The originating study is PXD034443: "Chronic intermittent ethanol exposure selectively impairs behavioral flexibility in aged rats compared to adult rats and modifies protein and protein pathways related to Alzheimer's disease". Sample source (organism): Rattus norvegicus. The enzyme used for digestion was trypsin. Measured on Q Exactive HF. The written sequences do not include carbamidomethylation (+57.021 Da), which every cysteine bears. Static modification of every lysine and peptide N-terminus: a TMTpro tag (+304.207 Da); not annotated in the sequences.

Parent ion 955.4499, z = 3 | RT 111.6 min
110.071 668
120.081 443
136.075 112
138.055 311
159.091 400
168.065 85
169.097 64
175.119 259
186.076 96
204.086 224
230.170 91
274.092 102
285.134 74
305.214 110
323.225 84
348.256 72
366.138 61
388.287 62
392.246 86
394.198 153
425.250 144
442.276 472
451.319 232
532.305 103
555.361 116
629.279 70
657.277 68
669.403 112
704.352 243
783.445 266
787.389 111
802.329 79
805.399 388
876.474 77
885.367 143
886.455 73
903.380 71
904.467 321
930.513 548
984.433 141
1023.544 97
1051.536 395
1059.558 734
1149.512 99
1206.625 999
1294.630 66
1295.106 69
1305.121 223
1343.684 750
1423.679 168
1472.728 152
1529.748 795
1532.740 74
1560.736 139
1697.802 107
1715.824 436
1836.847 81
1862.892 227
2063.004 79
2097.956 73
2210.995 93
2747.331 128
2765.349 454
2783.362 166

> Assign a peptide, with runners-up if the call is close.
SAS(ph)GDTVFWGEHFEFNNLPAVR
ID confidence: 90%
Next best: S(ph)ASGDTVFWGEHFEFNNLPAVR (5%)

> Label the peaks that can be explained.
175.119: y1 +R, 442.276: y4 +PAV, 555.361: y5 +L, 669.403: y6 +N, 783.445: y7 +N, 930.513: y8 +F, 1059.558: y9 +E, 1206.625: y10 +F, 1343.684: y11 +H, 1472.728: y12 +E, 1529.748: y13 +G, 1715.824: y14 +W, 1862.892: y15 +F, 2063.004: y17 +TV, 392.246: b1 +S, 802.329: b5, 903.380: b6 +T, 1149.512: b8 +VF, 425.250: y4-17, 1697.802: y14-18, 532.305: b3-98, 704.352: b5-98, 805.399: b6-98, 885.367: b6-18, 904.467: b7-98, 984.433: b7-18, 1051.536: b8-98, 1294.630: b10-98, 1423.679: b11-98, 1560.736: b12-98, 1836.847: b14-98, 2097.956: b16-98, 169.097: int. PA, 285.134: int. HF, 110.071: immonium H, 120.081: immonium F, 159.091: immonium W, 305.214: whole tag

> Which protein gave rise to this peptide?
Ras/Rap GTPase-activating protein SynGAP (Syngap1, Q9QUH6), residues 300 to 321; number of other genes with the same peptide: 1.

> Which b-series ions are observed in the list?
b1, b5, b6 and b8.